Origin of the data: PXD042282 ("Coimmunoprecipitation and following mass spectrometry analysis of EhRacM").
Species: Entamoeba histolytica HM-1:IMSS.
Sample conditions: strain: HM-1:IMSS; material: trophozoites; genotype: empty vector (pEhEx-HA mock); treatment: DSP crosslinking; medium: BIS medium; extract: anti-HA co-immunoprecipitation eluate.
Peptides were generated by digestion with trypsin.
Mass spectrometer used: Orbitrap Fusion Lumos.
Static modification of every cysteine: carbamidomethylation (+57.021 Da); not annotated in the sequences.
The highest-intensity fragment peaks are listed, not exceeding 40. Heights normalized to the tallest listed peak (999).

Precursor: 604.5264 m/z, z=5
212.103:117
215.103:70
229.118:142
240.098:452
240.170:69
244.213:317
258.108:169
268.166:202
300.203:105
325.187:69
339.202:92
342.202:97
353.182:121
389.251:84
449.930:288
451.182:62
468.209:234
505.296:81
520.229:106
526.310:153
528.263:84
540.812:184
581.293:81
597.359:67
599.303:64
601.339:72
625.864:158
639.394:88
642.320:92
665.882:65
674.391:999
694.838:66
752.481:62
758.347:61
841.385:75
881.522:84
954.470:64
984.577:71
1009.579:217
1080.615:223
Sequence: EQLDIILRPDEM[Oxidation]TTPGIAGAELLHNKK 90%
Modifications: oxidation on M12 | Elemental formula: C131H220N36O43S | Monoisotopic mass: 3017.5856 Da | Backbone bonds with an ion: 12 of 26 | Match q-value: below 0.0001
Peak annotations:
ion	m/z
y3	389.251
y4	526.310
y5	639.394
y6	752.481
y7	881.522
y9	1009.579
y9++	505.296
y10	1080.615
y10++	540.812
y11++	597.359
y12++	625.864
y13++	674.391
y13+++	449.930
b2	258.108
b5	599.303
y13-NH3++	665.882
b2-H2O	240.098
b3-H2O	353.182
b4-H2O	468.209
b5-H2O	581.293
LD internal	229.118
PGI internal	268.166
PGIA internal	339.202
LDI internal	342.202